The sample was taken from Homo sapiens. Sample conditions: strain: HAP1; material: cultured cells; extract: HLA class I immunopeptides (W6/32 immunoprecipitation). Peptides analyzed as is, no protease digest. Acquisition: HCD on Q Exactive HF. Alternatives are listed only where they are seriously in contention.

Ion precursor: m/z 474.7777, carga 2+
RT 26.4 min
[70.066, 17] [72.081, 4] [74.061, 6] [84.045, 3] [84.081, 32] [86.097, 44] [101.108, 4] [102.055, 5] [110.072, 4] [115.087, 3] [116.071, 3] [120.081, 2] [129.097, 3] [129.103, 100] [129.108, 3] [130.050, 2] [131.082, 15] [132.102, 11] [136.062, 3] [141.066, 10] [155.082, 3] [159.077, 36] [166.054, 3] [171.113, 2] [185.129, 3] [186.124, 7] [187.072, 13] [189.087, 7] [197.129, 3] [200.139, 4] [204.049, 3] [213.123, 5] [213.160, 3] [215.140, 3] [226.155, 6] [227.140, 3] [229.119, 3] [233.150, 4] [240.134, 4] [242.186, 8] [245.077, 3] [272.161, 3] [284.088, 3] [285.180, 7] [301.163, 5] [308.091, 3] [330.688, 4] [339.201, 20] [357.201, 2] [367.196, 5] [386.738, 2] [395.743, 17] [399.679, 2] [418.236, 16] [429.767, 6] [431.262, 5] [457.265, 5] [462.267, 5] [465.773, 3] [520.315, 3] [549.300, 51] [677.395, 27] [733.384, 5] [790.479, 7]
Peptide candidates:
  SALKSSRSL	99%
Modified residues: none
Theoretical neutral mass: 947.5400 Da
Error: +0.9 ppm
Explained intensity: 51%
Cleavages seen: 6 of 8
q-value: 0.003
Protein: Large ribosomal subunit protein uL29m (MRPL47, Q9HD33)
Protein positions: 15-23
Protein's organism: Homo sapiens
Measured neutral mass: 947.541 Da
Order not fixed by the main ion series: S6-S8
Explained peaks: {"K-NH3 immonium": 84.081, "L/I immonium": 86.097, "K immonium": 101.108, "a2+": 131.082, "y1+": 132.102, "b2-H2O+": 141.066, "b2+": 159.077, "internal AL": 185.129, "internal LK": 242.186, "b3+": 272.161, "y6-NH3++": 330.688, "y6++": 339.201, "b7-NH3++": 357.201, "y7-H2O++": 386.738, "y7++": 395.743, "y8++": 431.262, "y4+": 462.267, "precursor-H2O++": 465.773, "y5+": 549.300, "y6+": 677.395, "y7+": 790.479}